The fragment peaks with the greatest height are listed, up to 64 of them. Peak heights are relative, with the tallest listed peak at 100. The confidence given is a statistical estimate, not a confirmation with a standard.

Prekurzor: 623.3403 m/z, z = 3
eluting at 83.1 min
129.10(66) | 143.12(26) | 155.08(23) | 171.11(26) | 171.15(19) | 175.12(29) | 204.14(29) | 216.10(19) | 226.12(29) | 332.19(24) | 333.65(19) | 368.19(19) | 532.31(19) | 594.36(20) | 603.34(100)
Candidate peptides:
1. GPAAAILLTDDQVASLGAGK [90%]
Formula: C81H138N22O28
Mass error: -3.2 ppm
Matched intensity: 82%
Fragment ions:
204.14,y2
332.19,y4
532.31,y6
603.34,y7
155.08,b2
226.12,b3
368.19,b5
594.36,b7
129.10,y1-H2O
143.12,internal VA-CO
171.11,internal VA

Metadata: The biological material was derived from Microbacterium sp. Conditions of this sample: strain: HG3. Protease: trypsin. The spectra were recorded on Q Exactive HF.